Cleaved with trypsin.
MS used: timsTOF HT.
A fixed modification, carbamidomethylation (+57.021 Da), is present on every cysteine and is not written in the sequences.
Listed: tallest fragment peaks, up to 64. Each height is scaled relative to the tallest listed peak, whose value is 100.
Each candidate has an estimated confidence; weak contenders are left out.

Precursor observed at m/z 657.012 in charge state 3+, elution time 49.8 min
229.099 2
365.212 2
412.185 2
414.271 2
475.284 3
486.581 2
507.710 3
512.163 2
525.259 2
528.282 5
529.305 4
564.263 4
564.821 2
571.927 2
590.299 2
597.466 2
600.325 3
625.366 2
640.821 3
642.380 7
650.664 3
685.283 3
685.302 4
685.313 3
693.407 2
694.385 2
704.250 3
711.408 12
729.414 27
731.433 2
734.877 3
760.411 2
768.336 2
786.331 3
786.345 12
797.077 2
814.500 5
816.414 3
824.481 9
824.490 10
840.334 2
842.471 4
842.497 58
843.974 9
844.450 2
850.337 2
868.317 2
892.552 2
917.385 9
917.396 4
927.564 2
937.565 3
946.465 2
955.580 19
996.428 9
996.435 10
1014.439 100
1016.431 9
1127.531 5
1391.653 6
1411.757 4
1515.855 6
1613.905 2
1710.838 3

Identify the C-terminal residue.
That is lysine (K).

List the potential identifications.
1) KATIDLSIIPMTCGSSFK [confident]

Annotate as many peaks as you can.
685.30 y6; 786.35 y7; 917.39 y8; 1014.44 y9; 1127.53 y10; 564.26 y10 2+; 414.27 b4; 642.38 b6; 729.41 b7; 365.21 b7 2+; 842.50 b8; 955.58 b9; 768.34 y7-H2O; 996.43 y9-H2O; 711.41 b7-H2O; 824.49 b8-H2O; 937.57 b9-H2O; 814.50 a8; 229.10 int(PM)

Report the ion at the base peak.
That peak, m/z 1014.439, is y9: the last 9 residues (PMTCGSSFK), charge 1+.